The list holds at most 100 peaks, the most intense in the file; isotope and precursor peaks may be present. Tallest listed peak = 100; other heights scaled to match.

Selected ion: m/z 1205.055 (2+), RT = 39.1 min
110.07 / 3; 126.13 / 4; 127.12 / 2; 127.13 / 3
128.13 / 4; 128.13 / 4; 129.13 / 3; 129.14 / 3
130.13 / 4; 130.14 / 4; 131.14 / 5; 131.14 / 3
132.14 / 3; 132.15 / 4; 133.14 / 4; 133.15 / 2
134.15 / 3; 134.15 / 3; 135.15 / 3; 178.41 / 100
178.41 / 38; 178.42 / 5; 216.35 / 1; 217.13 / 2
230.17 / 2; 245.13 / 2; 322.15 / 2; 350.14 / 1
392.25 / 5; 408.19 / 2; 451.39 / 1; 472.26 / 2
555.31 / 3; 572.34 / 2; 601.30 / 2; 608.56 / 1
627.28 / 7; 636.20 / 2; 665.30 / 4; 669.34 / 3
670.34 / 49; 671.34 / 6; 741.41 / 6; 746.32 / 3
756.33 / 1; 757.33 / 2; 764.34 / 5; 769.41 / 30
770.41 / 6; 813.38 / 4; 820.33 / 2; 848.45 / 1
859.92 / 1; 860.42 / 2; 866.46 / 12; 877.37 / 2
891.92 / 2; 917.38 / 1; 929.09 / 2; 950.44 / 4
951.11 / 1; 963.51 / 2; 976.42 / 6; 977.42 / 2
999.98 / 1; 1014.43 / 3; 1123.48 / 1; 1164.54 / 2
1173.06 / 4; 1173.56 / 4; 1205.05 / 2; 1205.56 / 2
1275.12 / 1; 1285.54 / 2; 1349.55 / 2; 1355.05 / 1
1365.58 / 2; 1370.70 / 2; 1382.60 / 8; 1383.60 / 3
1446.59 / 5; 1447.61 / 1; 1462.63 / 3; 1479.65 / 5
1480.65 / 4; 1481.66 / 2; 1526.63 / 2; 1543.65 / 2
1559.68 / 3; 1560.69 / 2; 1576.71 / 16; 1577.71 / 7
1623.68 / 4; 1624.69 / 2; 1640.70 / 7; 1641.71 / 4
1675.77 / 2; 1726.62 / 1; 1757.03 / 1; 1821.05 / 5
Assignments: 627.28: y5, 764.34: y6, 976.42: y8, 1349.55: y11, 1446.59: y12, 1543.65: y13, 1640.70: y14, 392.25: b1, 555.31: b2, 670.34: b3, 769.41: b4, 866.46: b5, 963.51: b6, 891.92: b13^2+, 746.32: y6-H2O, 1285.54: y11-CH4SO, 1382.60: y12-CH4SO, 1479.65: y13-CH4SO, 1526.63: y13-NH3, 1576.71: y14-CH4SO, 1623.68: y14-NH3, 1675.77: y15-CH4SO, 848.45: b5-H2O, 741.41: a4, 1173.06: precursor-CH4SO^2+, 1205.05: precursor^2+, 350.14: internal PDH, 408.19: internal PFY, 665.30: internal PPPPM[Oxidation]E, 757.33: internal PDHPFY, 110.07: imm. H, 126.13: reporter, 127.12: reporter, 127.13: reporter, 128.13: reporter, 128.13: reporter, 129.13: reporter, 129.14: reporter, 130.13: reporter, 130.14: reporter, 131.14: reporter, 131.14: reporter, 132.14: reporter, 132.15: reporter, 133.14: reporter, 133.15: reporter, 134.15: reporter, 134.15: reporter, 135.15: reporter, 671.34: b3 isotope, 770.41: b4 isotope, 977.42: y8 isotope, 1173.56: precursor-CH4SO^2+ isotope, 1205.56: precursor^2+ isotope, 1383.60: y12-CH4SO isotope, 1447.61: y12 isotope, 1480.65: y13-CH4SO isotope, 1481.66: y13-CH4SO 2nd isotope, 1577.71: y14-CH4SO isotope, 1624.69: y14-NH3 isotope, 1641.71: y14 isotope
Assignment: [TMTpro]-SYDVPPPPM[Oxidation]EPDHPFYSN [0.98]
Elemental formula: C104[13C]7H154N22[15N]2O34S
Theoretical neutral mass: 2408.0956 Da
Intensity explained: 58%
Measured neutral mass: 2408.095 Da
Cleavage: one end was not made by the enzyme

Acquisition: Biological source: Homo sapiens. Sample details: strain: HCT116; material: cell lysate; extract: soluble fraction after 48-58 °C heat gradient; multiplexed treatments: water control, O-acetyl-ADP-ribose, ADP-ribose, nicotinamide, NAD, AMP (1 mM each). The peptides come from proteins digested with trypsin. Mass spectrometer Orbitrap Fusion Lumos, fragmentation HCD.